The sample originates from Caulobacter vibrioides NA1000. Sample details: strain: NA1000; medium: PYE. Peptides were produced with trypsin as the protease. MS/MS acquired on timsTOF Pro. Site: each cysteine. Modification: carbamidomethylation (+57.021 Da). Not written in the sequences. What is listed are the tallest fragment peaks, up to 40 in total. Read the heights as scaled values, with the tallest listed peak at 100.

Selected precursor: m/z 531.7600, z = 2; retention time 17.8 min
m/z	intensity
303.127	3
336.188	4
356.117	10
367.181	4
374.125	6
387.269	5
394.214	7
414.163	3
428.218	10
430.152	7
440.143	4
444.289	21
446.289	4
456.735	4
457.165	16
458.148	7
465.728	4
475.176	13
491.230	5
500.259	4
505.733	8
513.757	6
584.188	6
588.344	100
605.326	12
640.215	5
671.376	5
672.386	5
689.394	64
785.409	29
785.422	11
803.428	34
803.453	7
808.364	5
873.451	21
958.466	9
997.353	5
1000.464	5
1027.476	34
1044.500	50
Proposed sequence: DGSNTGSGLVR
Estimated confidence: 99%
Modifications: none; Formula: C41H71N15O18; Calculated monoisotopic mass: 1061.5102 Da; Matched intensity: 53%; Bond coverage: 5 of 10; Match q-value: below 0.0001; Observed mass: 1061.505 Da; Specificity: one end was not made by the enzyme
Annotated peaks:
303.127	3	SNT internal
336.188	4	?
356.117	10	b4-H2O
367.181	4	?
374.125	6	b4
387.269	5	y3
394.214	7	?
414.163	3	?
428.218	10	?
430.152	7	?
440.143	4	?
444.289	21	y4
446.289	4	?
456.735	4	?
457.165	16	b5-H2O
458.148	7	b5-NH3
465.728	4	y10-NH3^2+
475.176	13	b5
491.230	5	?
500.259	4	?
505.733	8	?
513.757	6	?
584.188	6	?
588.344	100	y6
605.326	12	?
640.215	5	?
671.376	5	y7-H2O
672.386	5	?
689.394	64	y7
785.409	29	?
785.422	11	y8-H2O
803.428	34	y8
803.453	7	?
808.364	5	?
873.451	21	?
958.466	9	?
997.353	5	?
1000.464	5	?
1027.476	34	?
1044.500	50	?